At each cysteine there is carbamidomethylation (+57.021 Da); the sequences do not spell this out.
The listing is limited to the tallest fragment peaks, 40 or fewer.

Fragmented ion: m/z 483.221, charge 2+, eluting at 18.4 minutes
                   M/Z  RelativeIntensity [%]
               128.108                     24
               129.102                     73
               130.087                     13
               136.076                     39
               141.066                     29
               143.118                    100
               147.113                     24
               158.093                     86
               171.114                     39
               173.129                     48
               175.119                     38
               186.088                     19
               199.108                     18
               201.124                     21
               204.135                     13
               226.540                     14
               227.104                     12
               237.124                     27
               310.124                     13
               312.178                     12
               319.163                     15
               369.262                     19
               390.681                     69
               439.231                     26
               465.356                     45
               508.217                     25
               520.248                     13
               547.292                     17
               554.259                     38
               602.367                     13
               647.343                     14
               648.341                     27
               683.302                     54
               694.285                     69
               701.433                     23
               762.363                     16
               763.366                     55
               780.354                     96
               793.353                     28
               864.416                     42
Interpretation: NAPEDYTR, 99%
Backbone bonds with an ion: 5 of 7 | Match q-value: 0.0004 | Measured neutral mass: 964.427 Da | Stretches of unproven order: N1-A2, Y6-T7
Assignments: 136.076 (Imm-Y), 158.093 (a_2), 175.119 (y_1), 186.088 (b_2), 390.681 (y_6^2+), 439.231 (y_3), 554.259 (y_4), 683.302 (y_5), 780.354 (y_6)

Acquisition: Sample organism: Fervidobacterium pennivorans DSM 9078. Sample conditions: strain: DSM 9078; genome: CP003260. Digestion of the proteins employed trypsin. MS/MS acquired on Orbitrap Exploris 480.